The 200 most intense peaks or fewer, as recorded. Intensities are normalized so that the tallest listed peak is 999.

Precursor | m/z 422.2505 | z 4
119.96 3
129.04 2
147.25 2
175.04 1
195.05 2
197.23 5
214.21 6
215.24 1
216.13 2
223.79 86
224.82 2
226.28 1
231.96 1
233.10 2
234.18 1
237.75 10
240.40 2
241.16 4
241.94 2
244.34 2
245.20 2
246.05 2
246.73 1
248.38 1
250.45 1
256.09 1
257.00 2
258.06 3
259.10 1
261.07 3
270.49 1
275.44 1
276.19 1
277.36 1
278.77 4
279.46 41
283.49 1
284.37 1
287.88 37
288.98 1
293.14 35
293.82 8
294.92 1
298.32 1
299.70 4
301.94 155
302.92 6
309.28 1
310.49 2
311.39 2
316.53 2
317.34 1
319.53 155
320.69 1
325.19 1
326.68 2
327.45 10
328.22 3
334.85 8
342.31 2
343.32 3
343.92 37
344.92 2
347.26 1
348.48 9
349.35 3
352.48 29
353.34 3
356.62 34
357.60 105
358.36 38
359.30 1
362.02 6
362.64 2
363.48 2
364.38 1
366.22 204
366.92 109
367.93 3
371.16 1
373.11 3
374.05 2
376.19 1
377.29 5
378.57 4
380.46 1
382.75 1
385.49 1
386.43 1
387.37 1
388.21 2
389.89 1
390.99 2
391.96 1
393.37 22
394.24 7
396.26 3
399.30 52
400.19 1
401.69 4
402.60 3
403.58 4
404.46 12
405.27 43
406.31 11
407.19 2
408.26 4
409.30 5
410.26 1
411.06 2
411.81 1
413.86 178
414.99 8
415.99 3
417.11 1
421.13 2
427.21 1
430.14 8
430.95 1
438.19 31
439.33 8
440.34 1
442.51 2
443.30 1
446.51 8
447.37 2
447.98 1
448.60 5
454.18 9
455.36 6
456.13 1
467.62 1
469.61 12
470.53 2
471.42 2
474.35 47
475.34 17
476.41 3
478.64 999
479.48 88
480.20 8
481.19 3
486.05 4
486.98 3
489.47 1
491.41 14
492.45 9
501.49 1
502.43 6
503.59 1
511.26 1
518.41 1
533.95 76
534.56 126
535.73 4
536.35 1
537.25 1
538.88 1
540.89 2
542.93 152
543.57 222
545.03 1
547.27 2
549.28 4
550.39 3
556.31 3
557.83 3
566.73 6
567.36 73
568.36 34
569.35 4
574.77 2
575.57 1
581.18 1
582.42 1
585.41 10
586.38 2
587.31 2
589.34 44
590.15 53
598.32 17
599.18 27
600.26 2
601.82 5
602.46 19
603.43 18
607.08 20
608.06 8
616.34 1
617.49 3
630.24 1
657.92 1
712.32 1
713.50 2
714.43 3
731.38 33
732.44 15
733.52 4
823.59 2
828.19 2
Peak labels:
mz,ion
301.94,b5^2
319.53,y8^3
366.22,b6^2
474.35,b4
475.34,b4+i
478.64,y8^2
533.95,y9-H2O^2
542.93,y9^2
607.08,y10^2
731.38,b6
732.44,b6+i
Proposed peptides:
1. GRLFQEPLM(+15.99)LKIPK	99%
PTMs: oxidation on M9
Elemental formula: C78H132N20O19S
Cleavages seen: 3 of 13
Protein match: Procathepsin L (Ctsl, P06797)
Residues: 103-116
Organism: Mus musculus
Measured neutral mass: 1684.973 Da

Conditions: Material from Mus musculus was analysed. Recorded for this sample: run type: fraction series; material: bone marrow-derived macrophage conditioned medium; medium: serum-free medium; time: 24 hours culture; extract: SDS-PAGE gel slices, in-gel trypsin digest. enzyme=trypsin. Tandem mass spectra were obtained on LTQ Orbitrap. MS2 resolution: low (0.5 m/z tolerance).